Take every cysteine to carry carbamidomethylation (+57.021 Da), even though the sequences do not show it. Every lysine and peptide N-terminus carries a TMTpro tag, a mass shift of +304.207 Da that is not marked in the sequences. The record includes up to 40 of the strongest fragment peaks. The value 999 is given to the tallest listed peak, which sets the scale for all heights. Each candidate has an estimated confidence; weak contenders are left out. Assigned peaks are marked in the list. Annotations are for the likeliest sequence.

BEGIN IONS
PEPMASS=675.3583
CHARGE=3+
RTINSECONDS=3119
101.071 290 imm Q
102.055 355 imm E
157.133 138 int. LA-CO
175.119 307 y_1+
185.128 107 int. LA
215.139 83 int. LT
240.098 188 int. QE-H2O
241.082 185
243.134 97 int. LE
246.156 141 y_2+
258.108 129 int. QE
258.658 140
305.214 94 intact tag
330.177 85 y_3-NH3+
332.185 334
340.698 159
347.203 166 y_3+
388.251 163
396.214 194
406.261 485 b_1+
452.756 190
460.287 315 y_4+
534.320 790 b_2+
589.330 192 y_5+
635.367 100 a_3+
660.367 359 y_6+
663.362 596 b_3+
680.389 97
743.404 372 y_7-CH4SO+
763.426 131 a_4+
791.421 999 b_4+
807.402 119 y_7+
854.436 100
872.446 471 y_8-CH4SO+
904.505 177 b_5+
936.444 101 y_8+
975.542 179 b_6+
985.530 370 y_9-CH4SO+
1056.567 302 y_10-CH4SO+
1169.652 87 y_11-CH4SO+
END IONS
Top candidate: TQEQLALEM(ox)AELTAR
Chance of being right: 99%
Other possibilities: none
Mass error: -2.5 ppm
Intensity explained: 84%
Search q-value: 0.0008
Protein match: Moesin (MSN, P26038)
Location: 413-427
Measured neutral mass: 2023.053 Da
Residues the ladder does not order: none

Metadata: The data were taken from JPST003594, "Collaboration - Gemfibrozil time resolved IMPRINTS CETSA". organism=Homo sapiens. Experimental condition: strain: PC3; fraction: 5. The proteins were cleaved with trypsin. Instrument: Q Exactive, HCD.